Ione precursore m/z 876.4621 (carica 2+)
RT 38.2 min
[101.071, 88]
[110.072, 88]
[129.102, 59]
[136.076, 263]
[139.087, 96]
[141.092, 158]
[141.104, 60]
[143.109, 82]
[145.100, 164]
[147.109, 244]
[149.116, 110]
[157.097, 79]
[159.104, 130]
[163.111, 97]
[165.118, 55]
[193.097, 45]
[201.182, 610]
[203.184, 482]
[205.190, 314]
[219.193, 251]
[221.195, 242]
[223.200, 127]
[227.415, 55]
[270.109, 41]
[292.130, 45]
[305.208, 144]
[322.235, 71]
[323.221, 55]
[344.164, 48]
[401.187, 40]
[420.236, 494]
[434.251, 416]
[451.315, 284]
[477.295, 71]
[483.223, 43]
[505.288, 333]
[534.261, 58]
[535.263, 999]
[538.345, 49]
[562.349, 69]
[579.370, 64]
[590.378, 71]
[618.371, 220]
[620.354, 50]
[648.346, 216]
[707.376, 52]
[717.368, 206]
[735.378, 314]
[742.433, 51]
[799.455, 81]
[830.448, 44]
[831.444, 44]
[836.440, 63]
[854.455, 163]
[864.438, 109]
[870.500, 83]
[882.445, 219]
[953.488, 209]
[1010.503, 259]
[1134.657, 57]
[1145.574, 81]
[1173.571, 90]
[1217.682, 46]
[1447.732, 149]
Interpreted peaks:
  451.315 y1 +K(itraq8)
  579.370 y2 +Q
  742.433 y3 +Y
  799.455 y4 +G
  870.500 y5 +A
  1217.682 y8 +LSF
  420.236 b1 +(itraq8)-D
  535.263 b2 +D
  648.346 b3 +L
  735.378 b4 +S
  882.445 b5 +F
  953.488 b6 +A
  1010.503 b7 +G
  1173.571 b8 +Y
  562.349 y2-17
  717.368 b4-18
  864.438 b5-18
  620.354 a3
  854.455 a5
  1145.574 a8
  292.130 int. YQ
  101.071 Imm-Q
  136.076 Imm-Y
  305.208 cleaved tag
Assignment: (itraq8)-DDLSFAGYQK(itraq8) (90%)
Modifications: an iTRAQ 8-plex tag on the N-terminus and an iTRAQ 8-plex tag on K10
Precursor error: -14.5 ppm
Cleavages seen: 9 of 9
Order taken from the database: none

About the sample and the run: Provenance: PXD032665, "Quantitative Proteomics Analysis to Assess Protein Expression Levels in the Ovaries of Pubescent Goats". The biological source of the sample is Capra hircus. The protease here was trypsin. Acquisition instrument: Q Exactive HF.